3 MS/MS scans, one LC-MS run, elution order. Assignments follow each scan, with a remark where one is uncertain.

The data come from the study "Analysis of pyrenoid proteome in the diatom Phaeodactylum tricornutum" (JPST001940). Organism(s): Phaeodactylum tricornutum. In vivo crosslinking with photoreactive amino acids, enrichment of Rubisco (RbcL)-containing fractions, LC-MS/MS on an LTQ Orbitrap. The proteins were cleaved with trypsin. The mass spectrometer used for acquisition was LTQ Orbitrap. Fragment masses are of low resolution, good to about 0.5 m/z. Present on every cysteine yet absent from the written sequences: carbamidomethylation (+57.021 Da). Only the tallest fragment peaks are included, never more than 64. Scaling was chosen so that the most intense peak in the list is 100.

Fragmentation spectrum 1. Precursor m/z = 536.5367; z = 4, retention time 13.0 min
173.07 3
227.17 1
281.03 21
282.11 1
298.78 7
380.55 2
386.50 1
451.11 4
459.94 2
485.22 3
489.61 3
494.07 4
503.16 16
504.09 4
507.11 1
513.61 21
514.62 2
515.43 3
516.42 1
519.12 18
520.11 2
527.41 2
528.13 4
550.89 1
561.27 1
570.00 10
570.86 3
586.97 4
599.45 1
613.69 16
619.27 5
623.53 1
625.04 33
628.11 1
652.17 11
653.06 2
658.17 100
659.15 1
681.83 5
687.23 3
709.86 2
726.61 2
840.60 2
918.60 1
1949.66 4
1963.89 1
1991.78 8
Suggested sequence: TAVNNRDFSIGKNPNPASIK
Certainty: very strong, 99%
Molecular formula: C92H151N29O30; Intensity explained: 66%; Bonds covered: 9 of 19; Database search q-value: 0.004; Organism: Phaeodactylum tricornutum; Residues whose order the peaks leave open: T1-A2, N5-D7, K12-N15, P16-K20
Matched peaks: 173.07: b(2)+, 459.94: b(8)++, 485.22: y(9)++, 503.16: b(9)++, 513.61: y(10)++, 515.43: y(5)+, 516.42: y(5)+ isotope, 570.00: y(11)++, 586.97: y(16)+++, 613.69: y(12)++, 625.04: y(17)+++, 652.17: b(12)++ or y(18)-NH3+++, 658.17: y(18)+++, 687.23: y(13)++

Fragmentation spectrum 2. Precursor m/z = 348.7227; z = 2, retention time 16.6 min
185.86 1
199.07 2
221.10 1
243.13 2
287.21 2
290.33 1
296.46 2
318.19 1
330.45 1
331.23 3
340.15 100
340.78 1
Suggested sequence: unknown

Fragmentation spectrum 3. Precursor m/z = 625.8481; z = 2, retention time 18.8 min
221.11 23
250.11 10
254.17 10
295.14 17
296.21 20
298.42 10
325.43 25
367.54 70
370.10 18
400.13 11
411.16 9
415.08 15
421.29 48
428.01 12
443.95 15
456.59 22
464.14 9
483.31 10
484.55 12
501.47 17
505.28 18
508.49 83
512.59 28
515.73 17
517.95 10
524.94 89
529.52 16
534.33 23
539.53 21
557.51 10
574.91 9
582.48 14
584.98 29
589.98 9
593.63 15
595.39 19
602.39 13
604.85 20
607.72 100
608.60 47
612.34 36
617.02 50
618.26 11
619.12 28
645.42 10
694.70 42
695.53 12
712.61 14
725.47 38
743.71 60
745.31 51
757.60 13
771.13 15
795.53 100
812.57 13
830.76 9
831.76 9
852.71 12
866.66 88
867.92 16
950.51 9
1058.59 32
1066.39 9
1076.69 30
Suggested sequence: ALSLATWSFVR
Certainty: very strong, 99%
Molecular formula: C59H91N15O15; Intensity explained: 39%; Bonds covered: 6 of 10; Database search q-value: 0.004; Residues whose order the peaks leave open: A1-L4, F9-V10
Matched peaks: 367.54: b(4)-H2O+, 421.29: y(3)+, 456.59: b(5)+, 508.49: y(4)+, 539.53: b(6)-H2O+, 557.51: b(6)+, 617.02: prec-H2O++, 694.70: y(5)+, 695.53: y(5)+ isotope, 743.71: b(7)+, 795.53: y(6)+, 812.57: b(8)-H2O+, 830.76: b(8)+, 866.66: y(7)+, 1076.69: b(10)+